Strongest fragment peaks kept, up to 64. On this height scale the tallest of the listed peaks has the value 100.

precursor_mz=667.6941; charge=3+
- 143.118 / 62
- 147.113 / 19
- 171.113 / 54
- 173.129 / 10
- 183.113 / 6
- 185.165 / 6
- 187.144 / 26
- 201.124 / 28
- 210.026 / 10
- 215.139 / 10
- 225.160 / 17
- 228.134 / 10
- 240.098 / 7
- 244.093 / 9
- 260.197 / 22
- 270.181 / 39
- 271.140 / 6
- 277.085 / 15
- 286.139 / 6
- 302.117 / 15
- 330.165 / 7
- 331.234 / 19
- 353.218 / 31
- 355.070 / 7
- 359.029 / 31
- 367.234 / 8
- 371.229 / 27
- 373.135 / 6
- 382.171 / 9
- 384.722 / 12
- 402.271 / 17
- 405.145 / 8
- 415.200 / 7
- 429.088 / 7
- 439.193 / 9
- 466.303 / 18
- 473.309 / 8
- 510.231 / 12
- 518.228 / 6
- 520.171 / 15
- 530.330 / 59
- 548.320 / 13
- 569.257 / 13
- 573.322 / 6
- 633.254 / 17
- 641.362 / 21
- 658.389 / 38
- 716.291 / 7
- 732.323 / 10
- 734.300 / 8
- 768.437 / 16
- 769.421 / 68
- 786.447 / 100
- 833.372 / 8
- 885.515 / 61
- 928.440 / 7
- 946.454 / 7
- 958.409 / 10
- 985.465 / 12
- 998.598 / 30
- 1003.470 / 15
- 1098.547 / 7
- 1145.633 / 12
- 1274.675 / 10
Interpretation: GLVTIDGAEM[Oxidation]LVQQGAAALK (0.99)
Modifications: oxidation on M10 | Calculated monoisotopic mass: 2000.0612 Da | Matched intensity: 75% | Bonds covered: 15 of 19 | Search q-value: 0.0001 | Protein's organism: Synechocystis sp. | Measured neutral mass: 2000.060 Da
Matched peaks: 147.11 = y(1), 260.20 = y(2), 331.23 = y(3), 402.27 = y(4), 473.31 = y(5), 530.33 = y(6), 658.39 = y(7), 786.45 = y(8), 885.52 = y(9), 998.60 = y(10), 1145.63 = y(11), 573.32 = y(11)(2+), 1274.68 = y(12), 171.11 = b(2), 270.18 = b(3), 371.23 = b(4), 1003.47 = b(10), 641.36 = y(7)-NH3, 769.42 = y(8)-NH3, 353.22 = b(4)-H2O, 466.30 = b(5)-H2O, 985.47 = b(10)-H2O, 1098.55 = b(11)-H2O, 143.12 = a(2), 173.13 = int VT-CO, 183.11 = int VT-H2O, 187.14 = int TI-CO, 201.12 = int VT, 215.14 = int TI, 228.13 = int VQ, 244.09 = int DGA, 271.14 = int GAAA, 277.09 = int EM[Oxidation], 286.14 = int IDG, 330.17 = int TID, 373.14 = int DGAE, 405.15 = int GAEM[Oxidation]

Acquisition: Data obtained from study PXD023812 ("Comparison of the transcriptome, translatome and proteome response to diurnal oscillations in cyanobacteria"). The biological material was derived from Synechocystis sp. PCC 6803 substr. GT-I. Sample conditions: strain: PCC 6803 substrain GT-I; material: cells; medium: BG-11; setting: turbidostat photobioreactor, artificial day-night light regime, 7% CO2. Peptides were generated by digestion with trypsin. The measurements used Q Exactive HF as the mass spectrometer and HCD for fragmentation.